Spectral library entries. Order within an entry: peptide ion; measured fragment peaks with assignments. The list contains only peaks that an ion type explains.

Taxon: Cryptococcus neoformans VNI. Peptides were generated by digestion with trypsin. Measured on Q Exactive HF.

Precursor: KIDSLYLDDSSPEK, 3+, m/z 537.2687
60.045 27 immonium S
70.066 74 immonium P
74.060 19 y1 2+
84.045 15 immonium E-H2O
84.081 105 immonium K-NH3
86.097 999 immonium L/I
88.040 38 immonium D
102.055 16 immonium E
129.102 110 y1-H2O
130.086 23 y1-NH3
136.075 525 immonium Y
147.113 70 y1
173.128 20 internal SL-CO
183.113 11 internal SL-H2O
185.055 12 internal DS-H2O
199.107 17 internal PE-CO
201.123 39 internal SL
203.066 24 internal DS
227.103 23 internal PE
229.118 80 internal ID
231.060 31 internal DD
249.159 38 internal LY-CO
277.154 21 internal LY
316.149 23 internal IDS
344.144 15 internal LDD
357.214 21 b3
373.207 135 y3
392.180 15 internal YLD
426.236 11 b4-H2O
444.244 16 b4
445.708 14 y8 2+
460.239 52 y4
479.213 21 internal DSLY
529.335 20 a5
539.318 32 b5-H2O
547.271 94 y5
557.328 198 b5
662.298 93 y6
692.395 23 a6
702.381 30 b6-H2O
720.391 185 b6
759.310 13 y7-H2O
777.324 142 y7
890.404 14 y8
Conf.: 0.99

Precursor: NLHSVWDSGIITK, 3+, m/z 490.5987
60.045 22 immonium S
72.081 43 immonium V
74.061 14 y1 2+
84.081 41 immonium K-NH3
86.097 999 immonium L/I
87.056 13 a1
88.040 39 immonium D
110.072 15 immonium H
129.102 68 y1-H2O
130.086 22 y1-NH3
143.118 10 internal GI-CO
145.061 14 internal SG
147.113 60 y1
159.092 106 immonium W
171.113 12 internal GI
187.144 23 internal IT-CO
200.139 22 a2
215.139 16 internal IT
248.160 45 y2
258.145 24 internal SGI
302.113 18 internal WD
361.244 43 y3
365.193 17 b3
452.228 17 b4
531.349 42 y5
533.284 50 b5-H2O
551.293 29 b5
618.381 50 y6
733.410 24 y7
Conf.: 0.99